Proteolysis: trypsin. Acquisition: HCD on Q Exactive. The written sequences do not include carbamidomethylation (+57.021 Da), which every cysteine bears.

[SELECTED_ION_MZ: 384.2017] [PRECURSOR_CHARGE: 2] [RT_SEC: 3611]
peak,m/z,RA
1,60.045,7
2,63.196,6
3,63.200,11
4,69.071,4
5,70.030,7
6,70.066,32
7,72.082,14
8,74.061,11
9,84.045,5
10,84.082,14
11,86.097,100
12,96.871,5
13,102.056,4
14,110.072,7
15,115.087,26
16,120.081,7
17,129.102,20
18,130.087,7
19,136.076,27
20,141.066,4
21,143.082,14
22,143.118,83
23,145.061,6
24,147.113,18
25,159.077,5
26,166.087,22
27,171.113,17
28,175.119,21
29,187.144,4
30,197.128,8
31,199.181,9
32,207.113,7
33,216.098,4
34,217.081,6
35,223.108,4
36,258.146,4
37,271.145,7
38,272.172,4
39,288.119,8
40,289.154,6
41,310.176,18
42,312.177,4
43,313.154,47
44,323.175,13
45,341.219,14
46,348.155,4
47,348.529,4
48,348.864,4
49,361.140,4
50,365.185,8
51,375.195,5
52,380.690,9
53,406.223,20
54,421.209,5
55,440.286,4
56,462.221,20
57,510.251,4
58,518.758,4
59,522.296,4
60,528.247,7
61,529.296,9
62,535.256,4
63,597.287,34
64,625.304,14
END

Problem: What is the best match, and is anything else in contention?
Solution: GLSAEYK (85%)

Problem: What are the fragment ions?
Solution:
- y1, 147.113
- y2, 310.176
- y4, 510.251
- y5, 597.287
- b2, 171.113
- b3, 258.146
- y1-H2O, 129.102
- y1-NH3, 130.087
- y3-H2O, 421.209
- a2, 143.118
- precursor-H2O 2+, 375.195
- internal SAE, 288.119
- imm S, 60.045
- imm E-H2O, 84.045
- imm K-NH3, 84.082
- imm L/I, 86.097
- imm E, 102.056
- imm Y, 136.076

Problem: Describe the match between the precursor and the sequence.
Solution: Calculated m/z 384.2003 implies an error of +3.6 ppm.

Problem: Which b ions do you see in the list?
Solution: b2 and b3.